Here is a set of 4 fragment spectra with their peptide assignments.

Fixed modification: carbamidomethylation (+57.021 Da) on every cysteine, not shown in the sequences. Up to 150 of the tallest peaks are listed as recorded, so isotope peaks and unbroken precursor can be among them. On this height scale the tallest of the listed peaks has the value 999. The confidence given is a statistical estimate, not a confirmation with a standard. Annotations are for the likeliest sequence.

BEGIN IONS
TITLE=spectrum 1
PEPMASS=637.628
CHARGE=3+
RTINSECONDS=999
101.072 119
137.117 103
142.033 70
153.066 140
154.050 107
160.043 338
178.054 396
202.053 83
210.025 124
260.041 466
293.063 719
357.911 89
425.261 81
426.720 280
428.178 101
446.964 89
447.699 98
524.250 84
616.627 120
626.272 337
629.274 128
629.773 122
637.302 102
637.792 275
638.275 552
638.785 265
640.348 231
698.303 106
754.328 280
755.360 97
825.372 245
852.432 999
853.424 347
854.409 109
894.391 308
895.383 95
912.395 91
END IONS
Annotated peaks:
- y(4), 425.26
- y(6), 640.35
- y(8), 852.43
- y(8)++, 426.72
- b(5), 626.27
- b(6), 754.33
- b(7), 825.37
- b(8), 912.40
- y(1)-H2O, 137.12
- b(8)-H2O, 894.39
- b(8)-NH3, 895.38
- b(8)-H2O++, 447.70
- int. PDNT, 428.18
- immonium Q, 101.07
Peptide call: ER[Label:13C(6)15N(4)]NTDQASM[Oxidation]PDNTAAQK[Label:13C(6)15N(2)]
Estimated confidence: probable
Mods: a heavy SILAC label on R2, oxidation on M9 and a heavy SILAC label on K17
Backbone bonds with an ion: 7 of 16
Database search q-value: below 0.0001
Order not shown by the fragments: E1-D5, P10-D11, N12-T13, A14-K17

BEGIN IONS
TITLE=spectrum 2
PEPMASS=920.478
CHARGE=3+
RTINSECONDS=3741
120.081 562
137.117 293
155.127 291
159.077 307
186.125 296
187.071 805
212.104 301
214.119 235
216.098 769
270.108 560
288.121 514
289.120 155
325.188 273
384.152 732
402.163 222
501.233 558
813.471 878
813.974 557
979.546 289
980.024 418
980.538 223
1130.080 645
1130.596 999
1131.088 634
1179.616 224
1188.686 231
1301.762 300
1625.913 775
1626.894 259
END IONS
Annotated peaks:
- y(1), 155.13
- y(10), 1188.69
- y(11), 1301.76
- y(14), 1625.91
- y(14)++, 813.47
- y(18)++, 979.55
- y(21)++, 1130.08
- y(22)++, 1179.62
- b(2), 187.07
- b(3), 288.12
- b(4), 402.16
- b(5), 501.23
- y(1)-H2O, 137.12
- b(3)-H2O, 270.11
- b(4)-H2O, 384.15
- a(2), 159.08
- int. NV-CO, 186.13
- int. PN, 212.10
- int. NV, 214.12
- int. TN, 216.10
- int. PNI, 325.19
- immonium F, 120.08
- y(14)++ M+1, 813.97
Peptide call: DATNVGDEGGFAPNILENK[Label:13C(6)15N(2)]EGLELLK[Label:13C(6)15N(2)]
Estimated confidence: probable
Mods: a heavy SILAC label on K19 and a heavy SILAC label on K26
Backbone bonds with an ion: 9 of 25
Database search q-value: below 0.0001
From protein: Alpha-enolase (ENO1, P06733)
Protein positions: 203-228
Order not shown by the fragments: D1-A2, G6-E8, G9-A12, P13-I15, E17-L25

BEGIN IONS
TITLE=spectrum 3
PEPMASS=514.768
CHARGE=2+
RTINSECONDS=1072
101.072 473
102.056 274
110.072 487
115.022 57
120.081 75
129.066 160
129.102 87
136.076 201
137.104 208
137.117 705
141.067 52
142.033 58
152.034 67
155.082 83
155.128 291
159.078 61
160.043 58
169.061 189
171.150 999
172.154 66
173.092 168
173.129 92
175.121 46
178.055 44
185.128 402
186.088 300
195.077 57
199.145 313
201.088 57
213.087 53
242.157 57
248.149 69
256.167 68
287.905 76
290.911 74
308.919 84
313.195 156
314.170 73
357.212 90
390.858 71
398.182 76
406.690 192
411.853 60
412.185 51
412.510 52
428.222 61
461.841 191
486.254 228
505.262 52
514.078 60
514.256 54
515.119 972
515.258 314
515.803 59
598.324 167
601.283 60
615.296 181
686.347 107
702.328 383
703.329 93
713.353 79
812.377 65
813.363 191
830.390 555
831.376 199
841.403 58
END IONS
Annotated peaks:
- y(1), 185.13
- y(2), 256.17
- y(3), 357.21
- y(4), 486.25
- y(5), 601.28
- y(6), 702.33
- y(7), 830.39
- b(2), 199.15
- y(7)-H2O, 812.38
- y(7)-NH3, 813.36
- y(7)-H2O++, 406.69
- a(2), 171.15
- immonium Q, 101.07
- immonium E, 102.06
- a(2) M+1, 172.15
- y(6) M+1, 703.33
Peptide call: VVQTDETAR[Label:13C(6)15N(4)]
Estimated confidence: secure
Mods: a heavy SILAC label on R9
Backbone bonds with an ion: 7 of 8
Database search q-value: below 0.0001
From protein: Ubiquitin-like modifier-activating enzyme 6 (UBA6, A0AVT1)
Protein positions: 801-809
Order not shown by the fragments: none

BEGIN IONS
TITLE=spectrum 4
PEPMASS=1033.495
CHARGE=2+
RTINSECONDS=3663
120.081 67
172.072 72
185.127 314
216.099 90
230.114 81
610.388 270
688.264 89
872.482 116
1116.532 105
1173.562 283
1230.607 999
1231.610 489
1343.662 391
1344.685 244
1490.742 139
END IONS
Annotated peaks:
- y(1), 185.13
- y(5), 610.39
- y(7), 872.48
- y(9), 1116.53
- y(10), 1173.56
- y(11), 1230.61
- y(12), 1343.66
- y(13), 1490.74
- int. NG, 172.07
- int. TN, 216.10
- immonium F, 120.08
- y(11) M+1, 1231.61
Peptide call: STNGDTFLGGEDFDQALLR[Label:13C(6)15N(4)]
Estimated confidence: probable
Mods: a heavy SILAC label on R19
Backbone bonds with an ion: 8 of 18
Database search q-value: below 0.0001
From protein: Stress-70 protein, mitochondrial (HSPA9, P38646)
Protein positions: 266-284
Order not shown by the fragments: S1-T6, E11-D12, F13-D14, Q15-L18

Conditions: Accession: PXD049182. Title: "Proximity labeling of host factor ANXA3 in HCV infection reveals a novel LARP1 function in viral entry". Conditions of this sample: organism: Homo sapiens; hepatitis C virus; strain: Huh7.5; material: cell lysate streptavidin pull-down; extract: biotinylated proteins, streptavidin enrichment, in-gel trypsin digest. Protease: trypsin. The instrument was Q Exactive, and the fragmentation method was HCD.